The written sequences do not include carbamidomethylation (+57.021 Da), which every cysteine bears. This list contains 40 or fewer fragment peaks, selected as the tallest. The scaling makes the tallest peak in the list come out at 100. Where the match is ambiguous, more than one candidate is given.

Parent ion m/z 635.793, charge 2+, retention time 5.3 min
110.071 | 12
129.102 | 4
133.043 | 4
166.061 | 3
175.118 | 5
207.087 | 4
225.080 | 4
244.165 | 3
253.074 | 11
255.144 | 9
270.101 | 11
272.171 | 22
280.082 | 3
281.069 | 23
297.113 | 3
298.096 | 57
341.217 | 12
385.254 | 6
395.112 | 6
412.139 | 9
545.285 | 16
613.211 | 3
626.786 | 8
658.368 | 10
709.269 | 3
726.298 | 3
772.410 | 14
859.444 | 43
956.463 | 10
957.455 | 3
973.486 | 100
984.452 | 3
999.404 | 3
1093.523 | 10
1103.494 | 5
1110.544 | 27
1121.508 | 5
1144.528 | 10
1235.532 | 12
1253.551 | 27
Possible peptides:
  CHNSNICIPR - confident, 99%
Monoisotopic mass: 1269.5707 Da; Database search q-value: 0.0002
Identified fragments:
- 110.071: immonium H
- 133.043: a1
- 175.118: y1
- 255.144: y2-NH3
- 270.101: a2
- 272.171: y2
- 280.082: b2-H2O
- 298.096: b2
- 385.254: y3
- 395.112: b3-NH3
- 412.139: b3
- 545.285: y4
- 613.211: b5
- 626.786: precursor-H2O 2+
- 658.368: y5
- 709.269: b6-NH3
- 726.298: b6
- 772.410: y6
- 859.444: y7
- 956.463: y8-NH3
- 973.486: y8
- 999.404: b8
- 1093.523: y9-NH3
- 1110.544: y9

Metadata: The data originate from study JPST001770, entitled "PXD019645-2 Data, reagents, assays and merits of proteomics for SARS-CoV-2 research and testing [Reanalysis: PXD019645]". Digestion of the proteins employed trypsin. Which instrument? Orbitrap Fusion Lumos.